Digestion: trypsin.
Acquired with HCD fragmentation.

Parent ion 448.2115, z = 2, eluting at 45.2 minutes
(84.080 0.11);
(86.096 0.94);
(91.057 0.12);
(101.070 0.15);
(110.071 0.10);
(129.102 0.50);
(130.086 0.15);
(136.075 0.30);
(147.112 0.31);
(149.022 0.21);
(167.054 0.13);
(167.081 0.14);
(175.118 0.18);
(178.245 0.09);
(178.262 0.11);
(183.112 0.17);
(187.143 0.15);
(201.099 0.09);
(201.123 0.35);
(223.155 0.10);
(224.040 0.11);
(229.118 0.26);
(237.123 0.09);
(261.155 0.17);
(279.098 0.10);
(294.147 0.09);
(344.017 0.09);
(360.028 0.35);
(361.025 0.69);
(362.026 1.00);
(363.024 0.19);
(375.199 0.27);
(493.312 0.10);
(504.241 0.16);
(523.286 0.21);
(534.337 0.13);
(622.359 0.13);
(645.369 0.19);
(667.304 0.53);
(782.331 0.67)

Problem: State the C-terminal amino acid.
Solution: Lysine (K)

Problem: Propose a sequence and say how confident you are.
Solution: IDYENNK
Estimated probability: 0.99

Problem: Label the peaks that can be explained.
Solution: [(84.080, "Imm-K-NH3"), (86.096, "Imm-L/I"), (129.102, "y1-H2O"), (130.086, "y1-NH3"), (136.075, "Imm-Y"), (147.112, "y1"), (201.123, "a2"), (229.118, "b2"), (261.155, "y2"), (279.098, "int. DY"), (375.199, "y3"), (504.241, "y4"), (667.304, "y5"), (782.331, "y6")]

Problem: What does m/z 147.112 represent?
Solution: The signal at m/z 147.112 corresponds to y1, namely the last residue (K), charge 1+.

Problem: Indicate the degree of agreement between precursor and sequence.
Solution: Theoretical m/z 448.2114; mass error +0.2 ppm.

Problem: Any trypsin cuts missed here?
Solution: No site was missed.

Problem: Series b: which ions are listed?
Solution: b2.